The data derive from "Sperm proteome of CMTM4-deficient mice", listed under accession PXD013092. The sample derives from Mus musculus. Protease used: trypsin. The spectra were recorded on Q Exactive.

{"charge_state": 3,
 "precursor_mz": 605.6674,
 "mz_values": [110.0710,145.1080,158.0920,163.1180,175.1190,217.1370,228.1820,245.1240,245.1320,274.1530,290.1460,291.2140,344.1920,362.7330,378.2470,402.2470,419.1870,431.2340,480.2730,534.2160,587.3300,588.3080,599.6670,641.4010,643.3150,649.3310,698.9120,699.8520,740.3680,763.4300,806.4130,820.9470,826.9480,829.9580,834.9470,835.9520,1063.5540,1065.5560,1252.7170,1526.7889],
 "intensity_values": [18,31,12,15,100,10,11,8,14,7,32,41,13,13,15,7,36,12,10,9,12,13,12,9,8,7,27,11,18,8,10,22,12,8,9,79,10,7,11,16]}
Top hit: [iTRAQ4plex]-K[iTRAQ4plex]TSFGSLK[iTRAQ4plex]DEDR (firm, 99%)
Elemental formula: C70[13C]9H131N20[15N]3O25
Calculated mass: 1813.9899 Da
Explained intensity: 47%
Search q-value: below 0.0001
Protein match: NADH dehydrogenase [ubiquinone] flavoprotein 1, mitochondrial (Ndufv1, Q91YT0)
Location: 29-40
Species: Mus musculus
Order not fixed by the main ion series: S3-F4, G5-L7
Annotated peaks: 175.1190 is y(1), 290.1460 is y(2), 419.1870 is y(3), 534.2160 is y(4), 806.4130 is y(5), 1063.5540 is y(8), 649.3310 is y(10)^2, 699.8520 is y(11)^2, 641.4010 is b(8)^2, 698.9120 is b(9)^2, 763.4300 is b(10)^2, 820.9470 is b(11)^2, 158.0920 is y(1)-NH3, 599.6670 is p-H2O^3, 145.1080 is whole tag